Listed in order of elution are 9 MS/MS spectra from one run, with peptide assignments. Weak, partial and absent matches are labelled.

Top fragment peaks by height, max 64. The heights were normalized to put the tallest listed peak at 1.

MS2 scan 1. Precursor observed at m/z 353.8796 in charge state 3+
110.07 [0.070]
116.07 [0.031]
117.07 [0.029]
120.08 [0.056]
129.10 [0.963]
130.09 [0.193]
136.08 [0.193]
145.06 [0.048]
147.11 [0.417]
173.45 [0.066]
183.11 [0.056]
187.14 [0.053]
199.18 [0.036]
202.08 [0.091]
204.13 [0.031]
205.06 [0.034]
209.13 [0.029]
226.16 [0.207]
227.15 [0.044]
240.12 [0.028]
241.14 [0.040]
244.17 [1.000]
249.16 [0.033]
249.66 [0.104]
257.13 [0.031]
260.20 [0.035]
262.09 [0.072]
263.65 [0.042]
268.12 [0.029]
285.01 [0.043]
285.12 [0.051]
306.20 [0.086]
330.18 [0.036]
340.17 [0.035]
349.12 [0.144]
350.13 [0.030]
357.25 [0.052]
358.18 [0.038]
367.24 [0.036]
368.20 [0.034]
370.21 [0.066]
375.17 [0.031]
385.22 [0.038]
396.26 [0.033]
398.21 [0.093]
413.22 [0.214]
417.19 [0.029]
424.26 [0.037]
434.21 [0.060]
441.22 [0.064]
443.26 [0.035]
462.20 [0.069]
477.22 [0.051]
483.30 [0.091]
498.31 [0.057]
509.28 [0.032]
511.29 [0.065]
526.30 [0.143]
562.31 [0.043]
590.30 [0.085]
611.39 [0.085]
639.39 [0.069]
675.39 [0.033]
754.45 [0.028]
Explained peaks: 147.11 y1+ +K; 244.17 y2+ +P; 357.25 y3+ +I; 443.26 b5+; 590.30 b6+ +M[Oxidation]; 129.10 y1-H2O+; 130.09 y1-NH3+; 226.16 y2-H2O+; 754.45 y8-CH4SO+; 526.30 b6-CH4SO+; 202.08 int. SGG; 262.09 int. GGM[Oxidation]; 330.18 int. KSGG; 349.12 int. SGGM[Oxidation]; 375.17 int. GGM[Oxidation]L
Suggested sequence: IKSGGM[Oxidation]LIPK
Probability correct: 0.98
Precursor error: +1.1 ppm

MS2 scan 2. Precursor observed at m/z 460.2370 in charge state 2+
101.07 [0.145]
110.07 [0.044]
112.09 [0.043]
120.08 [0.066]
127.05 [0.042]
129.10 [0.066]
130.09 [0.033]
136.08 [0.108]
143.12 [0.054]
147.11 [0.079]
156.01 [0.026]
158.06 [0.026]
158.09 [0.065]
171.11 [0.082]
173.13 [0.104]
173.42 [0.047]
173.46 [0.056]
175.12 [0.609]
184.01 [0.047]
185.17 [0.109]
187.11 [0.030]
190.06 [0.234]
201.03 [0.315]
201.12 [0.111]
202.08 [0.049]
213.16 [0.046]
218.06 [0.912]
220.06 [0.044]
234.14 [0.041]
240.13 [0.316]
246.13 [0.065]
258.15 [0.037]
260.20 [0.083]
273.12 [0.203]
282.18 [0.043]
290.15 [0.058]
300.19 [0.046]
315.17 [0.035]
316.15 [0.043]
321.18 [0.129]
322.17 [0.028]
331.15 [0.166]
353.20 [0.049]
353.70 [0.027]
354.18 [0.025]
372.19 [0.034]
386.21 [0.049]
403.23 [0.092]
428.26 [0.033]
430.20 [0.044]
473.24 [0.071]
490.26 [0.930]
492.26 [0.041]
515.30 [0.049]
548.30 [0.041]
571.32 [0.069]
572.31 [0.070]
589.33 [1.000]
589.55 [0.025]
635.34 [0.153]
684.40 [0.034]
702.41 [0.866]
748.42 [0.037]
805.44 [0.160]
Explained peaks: 175.12 y1+ +R; 290.15 y2+ +D; 403.23 y3+ +I; 490.26 y4+ +S; 589.33 y5+ +V; 702.41 y6+ +L; 218.06 b2+ +GC[Carbamidomethyl]; 331.15 b3+ +L; 158.09 y1-NH3+; 273.12 y2-NH3+; 386.21 y3-NH3+; 473.24 y4-NH3+; 571.32 y5-H2O+; 572.31 y5-NH3+; 684.40 y6-H2O+; 190.06 a2+; 173.13 int. SI-CO; 185.17 int. LV-CO; 187.11 int. VS; 201.12 int. SI; 213.16 int. LV; 282.18 int. LVS-H2O; 300.19 int. LVS; 316.15 int. SID; 112.09 immonium R-NH3
Suggested sequence: GC[Carbamidomethyl]LVSIDR
Probability correct: 0.99
Precursor error: +0.2 ppm

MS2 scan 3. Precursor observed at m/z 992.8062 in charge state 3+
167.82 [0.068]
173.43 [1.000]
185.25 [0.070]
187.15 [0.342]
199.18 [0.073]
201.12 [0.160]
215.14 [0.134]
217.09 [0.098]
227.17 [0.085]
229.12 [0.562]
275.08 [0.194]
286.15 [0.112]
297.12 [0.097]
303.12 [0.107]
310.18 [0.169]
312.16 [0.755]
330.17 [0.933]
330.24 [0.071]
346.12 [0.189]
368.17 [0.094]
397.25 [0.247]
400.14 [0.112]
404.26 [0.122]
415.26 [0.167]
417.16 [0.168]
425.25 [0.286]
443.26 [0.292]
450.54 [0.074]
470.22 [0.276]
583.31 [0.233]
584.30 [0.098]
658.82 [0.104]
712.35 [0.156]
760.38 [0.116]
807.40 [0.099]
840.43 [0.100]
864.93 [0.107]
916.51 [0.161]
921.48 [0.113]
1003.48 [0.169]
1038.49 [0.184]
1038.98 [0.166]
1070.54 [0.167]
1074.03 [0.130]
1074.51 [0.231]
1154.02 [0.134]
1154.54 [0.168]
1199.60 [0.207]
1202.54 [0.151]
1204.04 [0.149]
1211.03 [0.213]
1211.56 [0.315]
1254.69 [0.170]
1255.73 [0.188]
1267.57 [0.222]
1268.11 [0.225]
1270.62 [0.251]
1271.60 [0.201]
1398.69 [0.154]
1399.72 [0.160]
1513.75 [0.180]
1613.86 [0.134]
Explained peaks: 310.18 y2+ +YK; 470.22 y3+ +C[Carbamidomethyl]; 583.31 y4+ +L; 712.35 y5+ +E; 840.43 y6+ +K; 1070.54 y8+ +TE; 1199.60 y9+ +E; 1270.62 y10+ +A; 1398.69 y11+ +K; 1513.75 y12+ +D; 1038.49 y17++; 1074.03 y18++ +A; 1154.02 y19++ +C[Carbamidomethyl]; 1211.03 y20++ +N; 1267.57 y21++ +I; 229.12 b2+ +ID; 330.17 b3+ +T; 443.26 b4+ +I; 1202.54 y20-NH3++; 312.16 b3-H2O+; 425.25 b4-H2O+; 201.12 a2+; 415.26 a4+; 303.12 int. C[Carbamidomethyl]AA; 346.12 int. NC[Carbamidomethyl]A
Suggested sequence: IDTIINC[Carbamidomethyl]AAYNDVDKAETEKELC[Carbamidomethyl]YK
Probability correct: 0.99
Precursor error: +2.5 ppm

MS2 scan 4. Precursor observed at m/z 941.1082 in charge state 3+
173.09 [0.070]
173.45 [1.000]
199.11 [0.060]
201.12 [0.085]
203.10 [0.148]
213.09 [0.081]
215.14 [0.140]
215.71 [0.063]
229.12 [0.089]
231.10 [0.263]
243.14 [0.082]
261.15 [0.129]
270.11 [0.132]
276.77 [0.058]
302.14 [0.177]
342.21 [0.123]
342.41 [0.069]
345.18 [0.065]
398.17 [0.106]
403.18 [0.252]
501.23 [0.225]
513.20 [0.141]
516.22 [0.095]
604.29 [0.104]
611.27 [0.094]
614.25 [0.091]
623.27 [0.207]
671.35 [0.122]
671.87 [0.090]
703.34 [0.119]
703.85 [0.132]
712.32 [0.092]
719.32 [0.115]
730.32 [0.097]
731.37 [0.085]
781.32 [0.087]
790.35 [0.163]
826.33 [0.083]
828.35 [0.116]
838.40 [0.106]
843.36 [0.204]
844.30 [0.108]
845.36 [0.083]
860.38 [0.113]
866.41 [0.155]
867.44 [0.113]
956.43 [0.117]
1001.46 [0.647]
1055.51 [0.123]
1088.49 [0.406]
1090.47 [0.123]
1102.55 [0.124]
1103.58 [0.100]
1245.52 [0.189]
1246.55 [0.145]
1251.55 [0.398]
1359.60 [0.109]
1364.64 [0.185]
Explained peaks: 261.15 y2+ +NK; 604.29 y5+ +DEV; 719.32 y6+ +D; 790.35 y7+ +A; 1001.46 y9+ +PN; 501.23 y9++; 1088.49 y10+ +S; 1251.55 y11+ +Y; 1364.64 y12+ +I; 231.10 b2+ +TE; 302.14 b3+ +A; 403.18 b4+ +T; 730.32 b7+ +PET; 1245.52 b12+; 213.09 b2-H2O+; 611.27 b6-H2O+; 712.32 b7-H2O+; 203.10 a2+; 173.09 int. AT; 201.12 int. EV-CO; 215.14 int. EL-CO; 229.12 int. EV; 243.14 int. EL; 513.20 int. PNADD
Suggested sequence: TEATPETQGSNELVIYSPNADDEVNK
Probability correct: 0.99
Precursor error: +3.2 ppm

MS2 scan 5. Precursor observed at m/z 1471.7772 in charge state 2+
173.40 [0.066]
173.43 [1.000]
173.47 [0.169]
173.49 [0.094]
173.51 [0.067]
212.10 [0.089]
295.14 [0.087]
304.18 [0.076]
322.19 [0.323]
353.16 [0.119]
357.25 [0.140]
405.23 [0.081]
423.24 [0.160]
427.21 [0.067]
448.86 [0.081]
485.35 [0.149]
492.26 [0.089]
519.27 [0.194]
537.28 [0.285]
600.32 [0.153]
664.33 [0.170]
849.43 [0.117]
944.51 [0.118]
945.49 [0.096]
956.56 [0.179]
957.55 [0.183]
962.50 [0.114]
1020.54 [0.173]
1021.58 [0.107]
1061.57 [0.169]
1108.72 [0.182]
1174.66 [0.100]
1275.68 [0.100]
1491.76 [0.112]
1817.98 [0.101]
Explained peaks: 357.25 y3+ +PLK; 485.35 y4+ +K; 1020.54 y8+; 322.19 b3+ +IAH; 423.24 b4+ +T; 537.28 b5+ +N; 849.43 b8+ +PNT; 962.50 b9+ +L; 1061.57 b10+ +V; 1174.66 b11+ +I; 956.56 y8-CH4SO+; 1817.98 y16-CH4SO+; 304.18 b3-H2O+; 405.23 b4-H2O+; 519.27 b5-H2O+; 944.51 b9-H2O+; 945.49 b9-NH3+; 212.10 int. NP; 353.16 int. HTN
Suggested sequence: IAHTNPNTLVIVDNTFATPYM[Oxidation]QKPLK
Probability correct: 0.45
Also possible: LAHTNPNTLVIVDNTFATPYM[Oxidation]QKPLK 0.45
Mass alone cannot separate the I and L versions.

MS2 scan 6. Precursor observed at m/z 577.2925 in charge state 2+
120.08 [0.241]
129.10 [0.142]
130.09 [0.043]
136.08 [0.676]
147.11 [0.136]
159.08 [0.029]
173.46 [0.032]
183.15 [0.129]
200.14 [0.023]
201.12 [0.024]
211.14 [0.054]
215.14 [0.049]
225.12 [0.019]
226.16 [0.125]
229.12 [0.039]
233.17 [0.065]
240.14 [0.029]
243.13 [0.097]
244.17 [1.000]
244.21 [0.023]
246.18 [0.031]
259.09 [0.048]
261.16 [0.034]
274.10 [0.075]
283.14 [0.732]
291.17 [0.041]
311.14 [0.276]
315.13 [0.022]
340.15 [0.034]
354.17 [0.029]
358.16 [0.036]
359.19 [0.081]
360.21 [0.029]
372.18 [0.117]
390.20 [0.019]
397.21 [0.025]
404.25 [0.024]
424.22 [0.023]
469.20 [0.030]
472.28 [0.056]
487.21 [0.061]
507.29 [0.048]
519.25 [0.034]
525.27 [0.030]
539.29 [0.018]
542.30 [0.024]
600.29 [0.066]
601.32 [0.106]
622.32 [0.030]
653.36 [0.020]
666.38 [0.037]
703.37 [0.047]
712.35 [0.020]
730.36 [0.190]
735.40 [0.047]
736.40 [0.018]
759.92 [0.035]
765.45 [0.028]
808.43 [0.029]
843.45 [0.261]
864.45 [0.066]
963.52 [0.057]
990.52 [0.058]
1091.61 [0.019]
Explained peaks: 147.11 y1+ +K; 244.17 y2+ +P; 359.19 y3+ +D; 472.28 y4+ +I; 601.32 y5+ +E; 730.36 y6+ +E; 843.45 y7+ +I; 990.52 y8+ +F; 311.14 b2+ +YF; 424.22 b3+ +I; 129.10 y1-H2O+; 130.09 y1-NH3+; 226.16 y2-H2O+; 712.35 y6-H2O+; 283.14 a2+; 201.12 int. ID-CO; 215.14 int. IE-CO; 225.12 int. IE-H2O; 229.12 int. ID; 233.17 int. FI-CO; 243.13 int. IE; 259.09 int. EE; 261.16 int. FI; 340.15 int. EID-H2O; 354.17 int. IEE-H2O; 358.16 int. EID; 372.18 int. IEE; 390.20 int. FIE; 519.25 int. FIEE; 120.08 immonium F; 136.08 immonium Y
Suggested sequence: YFIEEIDPK
Probability correct: 0.99
Precursor error: +0.1 ppm

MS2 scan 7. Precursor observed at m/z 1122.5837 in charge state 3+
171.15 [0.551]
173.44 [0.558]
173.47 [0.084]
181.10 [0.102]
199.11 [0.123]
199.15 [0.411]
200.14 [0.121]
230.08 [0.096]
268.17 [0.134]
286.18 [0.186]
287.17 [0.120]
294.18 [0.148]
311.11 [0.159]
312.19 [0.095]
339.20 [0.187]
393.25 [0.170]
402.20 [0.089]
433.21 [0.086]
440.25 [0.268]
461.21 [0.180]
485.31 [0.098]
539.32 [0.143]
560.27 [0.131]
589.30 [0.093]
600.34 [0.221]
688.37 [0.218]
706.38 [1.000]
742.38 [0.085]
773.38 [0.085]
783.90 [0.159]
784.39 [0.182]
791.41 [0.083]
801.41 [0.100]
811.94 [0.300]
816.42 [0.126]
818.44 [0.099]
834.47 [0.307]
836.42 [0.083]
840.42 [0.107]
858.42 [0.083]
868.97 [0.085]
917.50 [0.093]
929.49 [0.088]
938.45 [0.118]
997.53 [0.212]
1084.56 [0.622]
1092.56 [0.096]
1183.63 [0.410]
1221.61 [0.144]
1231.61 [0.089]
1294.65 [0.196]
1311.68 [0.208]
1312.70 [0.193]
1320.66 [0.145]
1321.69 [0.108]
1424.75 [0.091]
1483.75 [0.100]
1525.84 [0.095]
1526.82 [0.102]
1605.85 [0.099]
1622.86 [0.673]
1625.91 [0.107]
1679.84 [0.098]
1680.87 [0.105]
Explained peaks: 393.25 y3+ +FVK; 706.38 y6+ +PTD; 834.47 y7+ +K; 997.53 y8+ +Y; 1084.56 y9+ +S; 1183.63 y10+ +V; 1311.68 y11+ +Q; 1424.75 y12+ +L; 1525.84 y13+ +T; 1622.86 y14+ +P; 811.94 y14++; 199.15 b2+ +VV; 286.18 b3+ +S; 485.31 b5+ +AK; 600.34 b6+ +D; 801.41 b8+ +SN; 929.49 b9+ +K; 1092.56 b10+ +Y; 1221.61 b11+ +E; 1320.66 b12+ +V; 1483.75 b13+ +Y; 742.38 b13++; 688.37 y6-H2O+; 1294.65 y11-NH3+; 1605.85 y14-NH3+; 268.17 b3-H2O+; 339.20 b4-H2O+; 784.39 b8-NH3+; 1321.69 b23-H2O++; 171.15 a2+; 181.10 int. PT-H2O; 199.11 int. PT; 294.18 int. LPT-H2O; 312.19 int. LPT; 402.20 int. SAKD; 440.25 int. PTLQ; 539.32 int. PTLQV; 560.27 int. PTDFV
Suggested sequence: VVSAKDSNKYEVYM[Oxidation]LPTLQVSYKPTDFVK
Probability correct: 0.99
Precursor error: +0.8 ppm

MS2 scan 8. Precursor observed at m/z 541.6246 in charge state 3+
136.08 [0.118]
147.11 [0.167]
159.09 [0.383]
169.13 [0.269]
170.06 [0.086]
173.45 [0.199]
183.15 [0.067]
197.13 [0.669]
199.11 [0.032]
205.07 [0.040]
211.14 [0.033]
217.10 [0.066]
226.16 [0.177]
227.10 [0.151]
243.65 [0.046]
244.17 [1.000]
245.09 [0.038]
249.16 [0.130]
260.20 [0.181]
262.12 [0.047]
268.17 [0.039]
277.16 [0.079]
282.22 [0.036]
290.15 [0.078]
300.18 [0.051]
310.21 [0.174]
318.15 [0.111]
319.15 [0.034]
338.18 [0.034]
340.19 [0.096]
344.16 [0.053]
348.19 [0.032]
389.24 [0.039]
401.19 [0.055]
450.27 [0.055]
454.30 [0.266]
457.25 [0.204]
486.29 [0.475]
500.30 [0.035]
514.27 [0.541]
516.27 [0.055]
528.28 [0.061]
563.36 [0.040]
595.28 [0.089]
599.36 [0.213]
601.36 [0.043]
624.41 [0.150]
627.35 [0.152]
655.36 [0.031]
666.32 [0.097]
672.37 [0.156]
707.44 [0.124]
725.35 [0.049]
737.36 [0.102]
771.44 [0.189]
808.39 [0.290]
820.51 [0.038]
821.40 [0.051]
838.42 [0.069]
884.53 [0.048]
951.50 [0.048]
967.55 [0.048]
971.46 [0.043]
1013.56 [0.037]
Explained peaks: 147.11 y1+ +K; 260.20 y2+ +L; 389.24 y3+ +E; 486.29 y4+ +P; 243.65 y4++; 672.37 y5+ +W; 1013.56 y8+ +DLL; 262.12 b2+ +FN; 838.42 b7+; 951.50 b8+ +L; 245.09 b2-NH3+; 340.19 int. PEL; 528.28 int. DLLW; 136.08 immonium Y; 159.09 immonium W
Suggested sequence: FNGYKDLLWPELK
Probability correct: 0.99
Precursor error: +0.9 ppm

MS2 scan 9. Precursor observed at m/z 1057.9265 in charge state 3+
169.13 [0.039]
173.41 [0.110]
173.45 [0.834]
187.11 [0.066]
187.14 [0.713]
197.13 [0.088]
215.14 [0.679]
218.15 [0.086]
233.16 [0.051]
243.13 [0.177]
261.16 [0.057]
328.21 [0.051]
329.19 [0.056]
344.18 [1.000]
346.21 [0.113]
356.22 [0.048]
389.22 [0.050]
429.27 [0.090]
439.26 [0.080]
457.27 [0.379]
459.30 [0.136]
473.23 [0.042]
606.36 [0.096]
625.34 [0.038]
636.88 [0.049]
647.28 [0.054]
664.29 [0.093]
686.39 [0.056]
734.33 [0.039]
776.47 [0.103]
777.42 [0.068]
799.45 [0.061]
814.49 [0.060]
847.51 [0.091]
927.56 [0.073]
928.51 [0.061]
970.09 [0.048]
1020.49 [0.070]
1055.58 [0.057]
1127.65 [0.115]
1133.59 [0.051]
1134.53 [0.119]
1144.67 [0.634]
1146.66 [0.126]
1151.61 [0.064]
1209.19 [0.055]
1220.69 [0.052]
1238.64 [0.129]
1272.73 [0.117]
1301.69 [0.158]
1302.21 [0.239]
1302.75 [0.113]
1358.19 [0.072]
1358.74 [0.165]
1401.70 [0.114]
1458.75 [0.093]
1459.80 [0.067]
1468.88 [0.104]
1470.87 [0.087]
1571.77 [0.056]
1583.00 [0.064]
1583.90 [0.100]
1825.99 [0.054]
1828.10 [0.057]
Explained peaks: 218.15 y2+ +AK; 346.21 y3+ +Q; 459.30 y4+ +I; 606.36 y5+ +F; 776.47 y7+ +GL; 847.51 y8+ +A; 1144.67 y11+ +PSL; 636.88 y12++ +K; 1468.88 y14+ +PV; 215.14 b2+ +TI; 344.18 b3+ +E; 457.27 b4+ +I; 329.19 y3-NH3+; 1127.65 y11-NH3+; 197.13 b2-H2O+; 439.26 b4-H2O+; 187.14 a2+; 429.27 a4+; 233.16 int. LF-CO; 243.13 int. IE; 261.16 int. LF; 356.22 int. IEI
Suggested sequence: TIEIIGEYSNILKDNPVKPSLAGLFIQAK
Probability correct: 0.90
Precursor error: -0.5 ppm

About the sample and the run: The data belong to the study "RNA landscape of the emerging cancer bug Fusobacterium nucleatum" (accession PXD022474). The specimen is from Fusobacterium nucleatum subsp. nucleatum ATCC 23726. Conditions of this sample: strain: ATCC 23726. The proteins were cleaved with trypsin. Instrument used: Orbitrap Fusion. Fragmentation used: HCD.